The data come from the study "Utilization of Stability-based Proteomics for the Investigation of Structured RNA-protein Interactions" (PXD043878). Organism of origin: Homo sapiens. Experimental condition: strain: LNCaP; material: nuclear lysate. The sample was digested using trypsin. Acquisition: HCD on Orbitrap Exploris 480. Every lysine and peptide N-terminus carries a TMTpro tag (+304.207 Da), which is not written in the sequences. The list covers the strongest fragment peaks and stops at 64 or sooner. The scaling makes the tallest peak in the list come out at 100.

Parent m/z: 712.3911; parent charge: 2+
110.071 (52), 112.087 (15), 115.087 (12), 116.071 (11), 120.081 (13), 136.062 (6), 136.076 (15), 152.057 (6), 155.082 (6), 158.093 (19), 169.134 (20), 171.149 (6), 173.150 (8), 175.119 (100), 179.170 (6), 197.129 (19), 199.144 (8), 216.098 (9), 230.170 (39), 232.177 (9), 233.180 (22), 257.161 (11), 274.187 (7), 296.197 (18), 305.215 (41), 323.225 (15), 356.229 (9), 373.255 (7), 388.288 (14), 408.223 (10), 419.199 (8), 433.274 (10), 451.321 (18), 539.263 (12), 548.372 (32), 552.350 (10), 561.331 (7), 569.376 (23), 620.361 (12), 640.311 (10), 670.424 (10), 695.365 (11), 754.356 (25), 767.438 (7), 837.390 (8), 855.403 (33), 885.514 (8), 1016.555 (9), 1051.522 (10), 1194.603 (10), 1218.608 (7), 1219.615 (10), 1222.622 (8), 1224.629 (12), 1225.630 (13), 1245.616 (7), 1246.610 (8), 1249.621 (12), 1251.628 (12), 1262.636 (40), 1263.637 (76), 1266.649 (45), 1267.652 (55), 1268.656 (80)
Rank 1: CMTNTPVVVR
Confidence in the match: 0.99
Elemental formula: C54[13C]7H107N15[15N]2O17S2 | Precursor mass error: +2.0 ppm | Share of listed intensity explained: 34% | Bonds covered: 8 of 9 | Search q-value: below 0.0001 | Protein: Pyrroline-5-carboxylate reductase 1, mitochondrial (PYCR1, P32322) | Residues: 120-129 | Neutral mass: 1422.768 Da
Annotated peaks: 112.087 is Imm-R-NH3; 158.093 is y_1-NH3; 175.119 is y_1; 257.161 is y_2-NH3; 274.187 is y_2; 296.197 is internal PVV; 305.215 is intact tag; 356.229 is y_3-NH3; 373.255 is y_3; 408.223 is b_1; 539.263 is b_2; 552.350 is y_5-NH3; 569.376 is y_5; 640.311 is b_3; 670.424 is y_6; 754.356 is b_4; 767.438 is y_7-NH3; 837.390 is b_5-H2O; 855.403 is b_5; 885.514 is y_8; 1016.555 is y_9; 1051.522 is b_7